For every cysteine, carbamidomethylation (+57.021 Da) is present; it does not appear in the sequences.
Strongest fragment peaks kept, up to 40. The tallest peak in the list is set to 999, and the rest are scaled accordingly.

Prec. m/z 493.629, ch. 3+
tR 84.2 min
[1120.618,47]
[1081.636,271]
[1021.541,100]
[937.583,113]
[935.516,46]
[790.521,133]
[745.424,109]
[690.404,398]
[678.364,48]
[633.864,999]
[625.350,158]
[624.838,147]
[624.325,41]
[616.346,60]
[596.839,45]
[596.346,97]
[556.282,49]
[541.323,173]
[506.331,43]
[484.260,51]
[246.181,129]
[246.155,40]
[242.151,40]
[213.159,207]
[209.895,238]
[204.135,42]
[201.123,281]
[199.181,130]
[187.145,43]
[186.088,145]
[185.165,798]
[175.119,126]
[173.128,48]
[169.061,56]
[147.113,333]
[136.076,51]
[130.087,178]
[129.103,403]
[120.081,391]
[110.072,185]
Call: VLGQGSFGKVFLVK
Confidence: 99%
PTMs: none; Monoisotopic mass: 1477.8657 Da; Share of listed intensity explained: 72%; Backbone bonds with an ion: 9 of 13; From protein: Ribosomal protein S6 kinase alpha-3 (RPS6KA3, P51812); Protein's organism: Homo sapiens; Order taken from the database: G3-Q4, G5-S6, G8-V10
Fragment ions:
[1120.618,47] b11
[1081.636,271] y10
[1021.541,100] none
[937.583,113] y8
[935.516,46] none
[790.521,133] y7
[745.424,109] none
[690.404,398] y13++
[678.364,48] none
[633.864,999] y12++
[625.350,158] y12-NH3++
[624.838,147] none
[624.325,41] none
[616.346,60] none
[596.839,45] y11-NH3++
[596.346,97] y11-H2O++
[556.282,49] none
[541.323,173] y10++
[506.331,43] y4
[484.260,51] none
[246.181,129] y2
[246.155,40] none
[242.151,40] none
[213.159,207] b2
[209.895,238] none
[204.135,42] none
[201.123,281] none
[199.181,130] none
[187.145,43] none
[186.088,145] internal-GQ
[185.165,798] a2
[175.119,126] none
[173.128,48] none
[169.061,56] none
[147.113,333] y1
[136.076,51] none
[130.087,178] y1-NH3
[129.103,403] y1-H2O
[120.081,391] Imm-F
[110.072,185] none

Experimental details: Sample organism: Homo sapiens. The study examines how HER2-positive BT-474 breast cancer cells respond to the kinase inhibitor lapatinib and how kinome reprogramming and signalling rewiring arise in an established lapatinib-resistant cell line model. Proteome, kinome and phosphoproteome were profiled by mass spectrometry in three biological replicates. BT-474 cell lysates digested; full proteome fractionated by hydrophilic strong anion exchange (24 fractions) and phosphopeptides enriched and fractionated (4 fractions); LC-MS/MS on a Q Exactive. The sample: material: cultured breast cancer cells; fraction: 01. The enzyme used for digestion was trypsin. Fragment ions were generated by HCD.